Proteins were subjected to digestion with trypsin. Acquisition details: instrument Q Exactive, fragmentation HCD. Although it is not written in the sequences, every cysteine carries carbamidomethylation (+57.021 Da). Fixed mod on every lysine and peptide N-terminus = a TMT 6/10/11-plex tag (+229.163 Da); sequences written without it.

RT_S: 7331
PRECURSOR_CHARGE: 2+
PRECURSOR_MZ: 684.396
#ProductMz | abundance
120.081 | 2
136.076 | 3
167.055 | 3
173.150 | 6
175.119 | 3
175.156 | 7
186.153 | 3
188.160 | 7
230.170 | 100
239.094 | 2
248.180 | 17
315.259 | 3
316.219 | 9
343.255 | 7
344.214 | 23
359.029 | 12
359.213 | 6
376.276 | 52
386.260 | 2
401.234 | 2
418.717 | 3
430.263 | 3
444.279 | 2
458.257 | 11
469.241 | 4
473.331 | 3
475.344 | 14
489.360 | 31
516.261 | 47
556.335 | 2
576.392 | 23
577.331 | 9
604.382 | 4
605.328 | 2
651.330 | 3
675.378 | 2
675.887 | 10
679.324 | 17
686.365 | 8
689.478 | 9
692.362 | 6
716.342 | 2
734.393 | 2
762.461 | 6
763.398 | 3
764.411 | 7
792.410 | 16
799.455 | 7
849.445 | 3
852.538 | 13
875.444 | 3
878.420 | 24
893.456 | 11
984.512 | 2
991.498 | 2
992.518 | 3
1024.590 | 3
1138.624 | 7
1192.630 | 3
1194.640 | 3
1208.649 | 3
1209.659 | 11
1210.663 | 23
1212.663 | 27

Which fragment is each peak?
ion	m/z
y1 +K	376.276
y2 +V	475.344
y3 +T	576.392
y4 +I	689.478
y5 +Y	852.538
y7 +GD	1024.590
b1 +N	344.214
b2 +G	401.234
b3 +D	516.261
b4 +Y	679.324
b5 +I	792.410
b6 +T	893.456
b7 +V	992.518
b6-H2O	875.444
a1	316.219
a4	651.330
a5	764.411
precursor-NH3 2+	675.887
immonium Y	136.076
tag ion	230.170

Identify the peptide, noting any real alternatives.
#1 NGDYITVK | fairly high

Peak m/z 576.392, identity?
That's y3 at m/z 576.392, in other words the last 3 residues (TVK), charge 1+.

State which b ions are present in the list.
b1, b2, b3, b4, b5, b6 and b7.

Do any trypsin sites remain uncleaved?
No.